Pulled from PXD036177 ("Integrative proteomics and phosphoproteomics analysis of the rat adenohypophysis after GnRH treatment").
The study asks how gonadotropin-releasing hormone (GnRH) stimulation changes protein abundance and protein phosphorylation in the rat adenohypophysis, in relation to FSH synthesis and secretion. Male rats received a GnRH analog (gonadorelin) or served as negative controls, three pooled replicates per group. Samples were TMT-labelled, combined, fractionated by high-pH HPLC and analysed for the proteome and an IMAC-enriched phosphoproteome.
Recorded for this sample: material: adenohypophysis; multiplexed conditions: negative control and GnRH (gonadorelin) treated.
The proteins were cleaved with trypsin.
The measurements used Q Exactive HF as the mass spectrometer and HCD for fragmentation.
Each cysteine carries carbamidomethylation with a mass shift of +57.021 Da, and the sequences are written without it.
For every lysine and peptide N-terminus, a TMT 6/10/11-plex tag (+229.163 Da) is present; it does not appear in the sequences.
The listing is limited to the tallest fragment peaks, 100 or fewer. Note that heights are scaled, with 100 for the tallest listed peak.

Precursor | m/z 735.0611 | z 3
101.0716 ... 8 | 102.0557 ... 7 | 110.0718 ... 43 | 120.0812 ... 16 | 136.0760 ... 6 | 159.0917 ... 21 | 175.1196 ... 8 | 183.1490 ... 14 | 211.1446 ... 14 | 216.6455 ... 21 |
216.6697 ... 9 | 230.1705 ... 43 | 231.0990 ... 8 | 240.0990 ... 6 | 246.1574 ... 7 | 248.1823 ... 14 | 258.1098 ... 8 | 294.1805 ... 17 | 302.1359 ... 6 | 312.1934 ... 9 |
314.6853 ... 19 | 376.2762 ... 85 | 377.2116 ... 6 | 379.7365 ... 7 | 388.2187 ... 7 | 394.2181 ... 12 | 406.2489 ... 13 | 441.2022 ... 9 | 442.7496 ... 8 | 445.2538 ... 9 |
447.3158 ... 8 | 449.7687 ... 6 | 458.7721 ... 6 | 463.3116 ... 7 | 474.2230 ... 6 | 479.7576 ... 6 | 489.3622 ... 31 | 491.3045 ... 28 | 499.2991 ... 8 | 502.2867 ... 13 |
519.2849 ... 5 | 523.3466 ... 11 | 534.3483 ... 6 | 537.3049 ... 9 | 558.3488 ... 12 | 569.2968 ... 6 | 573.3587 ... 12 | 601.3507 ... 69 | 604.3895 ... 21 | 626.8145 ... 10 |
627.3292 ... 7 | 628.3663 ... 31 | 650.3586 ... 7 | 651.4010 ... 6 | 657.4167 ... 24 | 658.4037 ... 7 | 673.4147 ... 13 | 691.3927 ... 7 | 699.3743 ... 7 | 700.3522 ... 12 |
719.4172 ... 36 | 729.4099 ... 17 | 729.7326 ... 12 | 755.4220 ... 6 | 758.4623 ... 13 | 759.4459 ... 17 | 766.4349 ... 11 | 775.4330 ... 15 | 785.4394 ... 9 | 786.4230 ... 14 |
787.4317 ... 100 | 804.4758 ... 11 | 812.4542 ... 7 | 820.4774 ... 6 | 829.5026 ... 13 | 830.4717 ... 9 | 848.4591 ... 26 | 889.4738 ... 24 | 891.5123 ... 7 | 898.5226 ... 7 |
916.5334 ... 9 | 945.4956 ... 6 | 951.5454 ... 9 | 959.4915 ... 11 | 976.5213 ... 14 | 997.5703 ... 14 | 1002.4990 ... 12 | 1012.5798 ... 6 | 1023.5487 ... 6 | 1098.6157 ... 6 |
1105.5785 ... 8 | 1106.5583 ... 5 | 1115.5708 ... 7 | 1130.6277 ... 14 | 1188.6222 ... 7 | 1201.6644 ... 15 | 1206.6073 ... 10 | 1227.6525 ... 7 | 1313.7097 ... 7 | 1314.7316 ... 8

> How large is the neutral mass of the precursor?
Neutral mass: 2202.161 Da; formula: (m/z − 1.00728) × 3.

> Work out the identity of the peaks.
* 376.2762 = y1 +K
* 489.3622 = y2 +L
* 604.3895 = y3 +D
* 719.4172 = y4 +D
* 848.4591 = y5 +E
* 976.5213 = y6 +Q
* 1206.6073 = y8 +TE
* 502.2867 = b3 +SQG
* 601.3507 = b4 +V
* 787.4317 = b5 +W
* 997.5703 = b7 +PL
* 1098.6157 = b8 +T
* 1227.6525 = b9 +E
* 294.1805 = y3-NH3(2+)
* 959.4915 = y6-NH3
* 479.7576 = y6-H2O(2+)
* 573.3587 = a4
* 312.1934 = internal PLT
* 569.2968 = internal PLTEQ
* 101.0716 = immonium Q
* 102.0557 = immonium E
* 159.0917 = immonium W
* 230.1705 = tag ion

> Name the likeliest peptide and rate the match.
1. SQGVWPLTEQEDDLK: 99%

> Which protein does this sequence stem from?
Bardet-Biedl syndrome 9 (Bbs9, A0A1B0GWY0), residues 435 to 449.